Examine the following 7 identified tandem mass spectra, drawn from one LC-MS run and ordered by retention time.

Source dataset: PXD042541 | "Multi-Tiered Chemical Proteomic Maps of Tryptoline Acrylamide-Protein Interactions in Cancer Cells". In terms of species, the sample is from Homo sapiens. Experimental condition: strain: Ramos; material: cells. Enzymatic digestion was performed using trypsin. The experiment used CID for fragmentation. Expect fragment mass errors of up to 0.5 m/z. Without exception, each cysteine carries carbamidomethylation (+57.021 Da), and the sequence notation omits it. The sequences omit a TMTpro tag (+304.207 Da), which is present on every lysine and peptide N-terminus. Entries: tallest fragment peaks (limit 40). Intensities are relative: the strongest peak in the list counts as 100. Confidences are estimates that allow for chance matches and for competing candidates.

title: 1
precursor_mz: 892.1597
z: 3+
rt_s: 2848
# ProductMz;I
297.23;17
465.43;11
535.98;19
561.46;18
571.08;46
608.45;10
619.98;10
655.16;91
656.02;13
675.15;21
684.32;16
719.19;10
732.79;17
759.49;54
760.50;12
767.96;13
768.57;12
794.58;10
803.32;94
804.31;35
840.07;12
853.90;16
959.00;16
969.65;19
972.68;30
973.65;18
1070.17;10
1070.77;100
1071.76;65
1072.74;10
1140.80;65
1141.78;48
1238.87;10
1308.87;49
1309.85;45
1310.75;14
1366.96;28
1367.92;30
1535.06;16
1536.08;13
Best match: QQPTPLTPAQPAPAPAPATTTGTR
Conf.: 90%
What each peak is:
- 535.98: b7++
- 561.46: b2
- 571.08: y12++
- 619.98: b9++
- 655.16: y14++
- 684.32: b10++
- 719.19: y15++
- 732.79: b11++
- 759.49: b4
- 760.50: b4 M+1
- 767.96: b12++
- 803.32: y17++
- 853.90: y18++
- 959.00: y20++
- 969.65: b6
- 972.68: y10
- 973.65: y10 M+1
- 1070.77: b7 or b19++
- 1140.80: y12
- 1141.78: y12 M+1
- 1238.87: b9
- 1308.87: y14
- 1309.85: y14 M+1
- 1366.96: b10
- 1367.92: b10 M+1
- 1535.06: b12
- 1536.08: b12 M+1

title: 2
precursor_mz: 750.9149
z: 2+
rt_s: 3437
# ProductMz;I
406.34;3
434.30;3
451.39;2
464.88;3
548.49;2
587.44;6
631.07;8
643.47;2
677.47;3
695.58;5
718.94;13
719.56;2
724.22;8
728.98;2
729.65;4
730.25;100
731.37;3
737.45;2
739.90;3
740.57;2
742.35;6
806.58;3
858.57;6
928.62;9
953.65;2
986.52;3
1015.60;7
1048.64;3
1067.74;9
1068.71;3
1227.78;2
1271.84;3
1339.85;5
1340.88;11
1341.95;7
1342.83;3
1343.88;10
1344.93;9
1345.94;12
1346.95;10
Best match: ENFYQLQVR
Conf.: 90%
What each peak is:
- 406.34: a1
- 434.30: b1
- 548.49: b2
- 643.47: y5
- 677.47: b3-H2O
- 695.58: b3
- 806.58: y6
- 858.57: b4
- 953.65: y7
- 986.52: b5
- 1067.74: y8
- 1068.71: y8 M+1
- 1227.78: b7

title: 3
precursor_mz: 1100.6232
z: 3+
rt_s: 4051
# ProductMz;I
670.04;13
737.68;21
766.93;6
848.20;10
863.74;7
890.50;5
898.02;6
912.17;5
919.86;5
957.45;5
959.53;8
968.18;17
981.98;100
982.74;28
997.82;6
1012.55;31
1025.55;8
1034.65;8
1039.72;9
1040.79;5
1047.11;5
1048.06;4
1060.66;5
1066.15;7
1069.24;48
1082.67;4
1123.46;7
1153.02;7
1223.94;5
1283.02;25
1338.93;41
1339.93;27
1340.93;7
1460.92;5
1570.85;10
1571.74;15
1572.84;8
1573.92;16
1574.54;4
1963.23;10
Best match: KPYPEDPAVYKPLSQEELQR
Conf.: 90%
What each peak is:
- 670.04: b6++
- 737.68: b1
- 848.20: y11++
- 981.98: y14++
- 997.82: b3
- 1082.67: y9-NH3
- 1223.94: b5
- 1338.93: b6
- 1339.93: b6 M+1

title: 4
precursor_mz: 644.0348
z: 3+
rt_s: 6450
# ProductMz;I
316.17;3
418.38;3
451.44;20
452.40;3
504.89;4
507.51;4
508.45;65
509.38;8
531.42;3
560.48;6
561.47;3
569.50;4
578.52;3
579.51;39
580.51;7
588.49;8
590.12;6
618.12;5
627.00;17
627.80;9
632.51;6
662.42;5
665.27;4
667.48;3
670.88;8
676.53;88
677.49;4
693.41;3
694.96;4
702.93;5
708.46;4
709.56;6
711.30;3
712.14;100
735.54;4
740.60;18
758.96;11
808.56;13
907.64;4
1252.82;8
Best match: LGIFGDTEDVAGK
Conf.: 99%
What each peak is:
- 418.38: b1
- 451.44: y1
- 452.40: y1 M+1
- 504.89: b7++
- 508.45: y2
- 509.38: y2 M+1
- 569.50: b8++
- 579.51: y3
- 580.51: y3 M+1
- 588.49: b3
- 618.12: b9-H2O++
- 627.00: b9++
- 667.48: b10-H2O++
- 676.53: b10++
- 702.93: b11-H2O++
- 712.14: b11++
- 735.54: b4
- 740.60: b12++
- 907.64: b6
- 1252.82: b9

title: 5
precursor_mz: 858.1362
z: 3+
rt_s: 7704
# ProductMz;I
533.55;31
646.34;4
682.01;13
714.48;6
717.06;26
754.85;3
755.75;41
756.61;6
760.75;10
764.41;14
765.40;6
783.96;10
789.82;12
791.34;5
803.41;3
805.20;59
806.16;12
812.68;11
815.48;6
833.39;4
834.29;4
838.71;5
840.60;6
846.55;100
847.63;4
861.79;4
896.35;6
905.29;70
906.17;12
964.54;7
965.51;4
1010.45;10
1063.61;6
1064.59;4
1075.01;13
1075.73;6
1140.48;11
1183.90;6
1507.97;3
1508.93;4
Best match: QEAKPEAFVLSPLEMSST
Conf.: 99%
What each peak is:
- 533.55: b4++
- 646.34: b6++
- 682.01: b7++
- 755.75: b8++
- 764.41: y7
- 765.40: y7 M+1
- 805.20: b9++
- 833.39: y8-H2O
- 861.79: b10++
- 905.29: b11++
- 964.54: y9
- 965.51: y9 M+1
- 1010.45: b13++
- 1063.61: y10
- 1064.59: y10 M+1
- 1075.01: b14++
- 1140.48: b15++
- 1183.90: b16++
- 1507.97: y14
- 1508.93: y14 M+1

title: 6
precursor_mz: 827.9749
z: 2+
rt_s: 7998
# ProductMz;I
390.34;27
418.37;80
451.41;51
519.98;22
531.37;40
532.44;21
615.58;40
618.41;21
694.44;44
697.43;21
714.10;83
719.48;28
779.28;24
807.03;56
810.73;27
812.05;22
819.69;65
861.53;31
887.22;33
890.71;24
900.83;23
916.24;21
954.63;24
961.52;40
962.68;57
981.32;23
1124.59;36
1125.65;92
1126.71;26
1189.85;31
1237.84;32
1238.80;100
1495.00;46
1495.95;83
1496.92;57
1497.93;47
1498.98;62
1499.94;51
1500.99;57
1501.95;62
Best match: LISTLENLYER
Conf.: 99%
What each peak is:
- 390.34: a1
- 418.37: b1
- 531.37: b2
- 618.41: b3
- 694.44: y5
- 719.48: b4
- 961.52: b6
- 1124.59: y9
- 1237.84: y10

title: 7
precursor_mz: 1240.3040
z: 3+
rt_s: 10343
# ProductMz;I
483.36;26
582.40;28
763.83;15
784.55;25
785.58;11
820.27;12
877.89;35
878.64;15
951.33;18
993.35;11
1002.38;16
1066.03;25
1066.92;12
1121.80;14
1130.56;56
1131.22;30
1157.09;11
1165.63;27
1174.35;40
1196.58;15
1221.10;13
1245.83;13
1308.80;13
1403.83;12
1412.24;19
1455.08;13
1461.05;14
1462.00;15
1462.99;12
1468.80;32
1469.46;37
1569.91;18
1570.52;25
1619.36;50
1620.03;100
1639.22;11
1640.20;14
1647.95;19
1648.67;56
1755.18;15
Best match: ILHTLLASGEDALDFTQESEPSYISDVGPPGR
Conf.: 90%
What each peak is:
- 483.36: y5
- 582.40: y6
- 763.83: b12++
- 784.55: y8
- 785.58: y8 M+1
- 820.27: b13++
- 877.89: b14++
- 951.33: b15++
- 1066.03: b17++
- 1130.56: b18++
- 1455.08: b11
- 1639.22: b13 or b28-NH3++